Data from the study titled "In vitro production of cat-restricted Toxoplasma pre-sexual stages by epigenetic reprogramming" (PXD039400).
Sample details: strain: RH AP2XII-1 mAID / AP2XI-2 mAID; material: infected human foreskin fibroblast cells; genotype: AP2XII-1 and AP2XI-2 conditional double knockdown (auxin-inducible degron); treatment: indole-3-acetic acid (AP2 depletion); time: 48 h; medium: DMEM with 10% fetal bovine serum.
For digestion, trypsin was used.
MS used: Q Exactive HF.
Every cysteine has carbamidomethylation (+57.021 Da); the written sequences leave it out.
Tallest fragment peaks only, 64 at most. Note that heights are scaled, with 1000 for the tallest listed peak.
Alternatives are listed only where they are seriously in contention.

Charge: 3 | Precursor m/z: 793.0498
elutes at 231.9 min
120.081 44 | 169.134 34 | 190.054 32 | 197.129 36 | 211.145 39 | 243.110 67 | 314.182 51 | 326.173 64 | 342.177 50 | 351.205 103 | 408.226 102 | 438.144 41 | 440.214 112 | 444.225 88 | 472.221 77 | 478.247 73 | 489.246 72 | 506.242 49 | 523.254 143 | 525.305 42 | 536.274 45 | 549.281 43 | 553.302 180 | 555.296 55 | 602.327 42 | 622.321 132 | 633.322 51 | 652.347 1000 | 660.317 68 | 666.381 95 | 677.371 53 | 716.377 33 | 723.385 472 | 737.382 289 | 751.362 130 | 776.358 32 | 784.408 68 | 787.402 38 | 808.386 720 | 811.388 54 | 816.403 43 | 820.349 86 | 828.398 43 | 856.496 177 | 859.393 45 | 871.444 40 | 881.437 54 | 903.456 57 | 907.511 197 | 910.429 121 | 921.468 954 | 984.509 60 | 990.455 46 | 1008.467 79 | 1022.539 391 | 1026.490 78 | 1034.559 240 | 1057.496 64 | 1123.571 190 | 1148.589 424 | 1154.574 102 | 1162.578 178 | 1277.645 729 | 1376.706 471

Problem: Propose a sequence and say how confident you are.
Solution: AGNVFINCYNTTDIAAPFGGFK 99%

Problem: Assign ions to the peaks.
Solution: imm. F (120.081), b3 (243.110), a4 (314.182), b4 (342.177), y3 (351.205), y4 (408.226), internal NCY (438.144), b5-NH3 (472.221), b5 (489.246), internal PFGGF (506.242), y5 (555.296), b6 (602.327), y6 (652.347), b7 (716.377), y7 (723.385), y14++ (751.362), b8-NH3 (859.393), y9 (907.511), y10 (1022.539), y11 (1123.571)
Probable co-eluting peptide: IPVENILGEVGDGFK, charge 2, m/z 793.93; its peaks: b2 (211.145), y5 (523.254), b5 (553.302), y6 (622.321), b6 (666.381), y8 (808.386), y9 (921.468), y10 (1034.559), y12 (1277.645), y13 (1376.706)